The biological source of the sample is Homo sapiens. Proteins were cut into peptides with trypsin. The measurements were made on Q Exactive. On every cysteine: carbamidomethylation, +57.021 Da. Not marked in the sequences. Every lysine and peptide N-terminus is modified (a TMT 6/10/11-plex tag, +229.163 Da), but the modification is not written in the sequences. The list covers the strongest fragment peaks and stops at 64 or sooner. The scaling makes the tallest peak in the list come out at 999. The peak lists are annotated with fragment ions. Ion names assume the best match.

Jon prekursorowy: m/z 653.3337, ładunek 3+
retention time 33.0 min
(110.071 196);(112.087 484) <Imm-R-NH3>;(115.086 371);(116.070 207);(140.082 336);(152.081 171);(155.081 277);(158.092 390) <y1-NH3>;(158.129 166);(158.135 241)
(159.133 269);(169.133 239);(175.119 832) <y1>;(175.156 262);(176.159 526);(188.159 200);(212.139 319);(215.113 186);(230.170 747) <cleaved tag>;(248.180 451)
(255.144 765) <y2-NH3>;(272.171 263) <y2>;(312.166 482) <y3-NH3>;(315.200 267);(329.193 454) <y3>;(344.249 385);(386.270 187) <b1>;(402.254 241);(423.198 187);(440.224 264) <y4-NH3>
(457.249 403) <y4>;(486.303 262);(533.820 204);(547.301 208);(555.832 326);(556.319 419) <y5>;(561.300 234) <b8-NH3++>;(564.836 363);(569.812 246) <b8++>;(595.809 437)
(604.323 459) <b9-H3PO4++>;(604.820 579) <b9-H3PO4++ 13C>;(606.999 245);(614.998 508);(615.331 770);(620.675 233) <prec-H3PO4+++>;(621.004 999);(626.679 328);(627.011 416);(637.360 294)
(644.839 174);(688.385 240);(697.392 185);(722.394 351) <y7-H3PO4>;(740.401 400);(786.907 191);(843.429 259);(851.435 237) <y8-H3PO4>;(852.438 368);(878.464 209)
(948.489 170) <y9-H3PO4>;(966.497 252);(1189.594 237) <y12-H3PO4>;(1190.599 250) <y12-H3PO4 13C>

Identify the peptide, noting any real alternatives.
RERPSGPES[+79.9663]PVQGPR
Probability: 85%
Other possibilities: RERPS[+79.9663]GPESPVQGPR (15%)
The doubt is over which residue is modified.

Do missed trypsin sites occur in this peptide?
Yes, 1: after R1.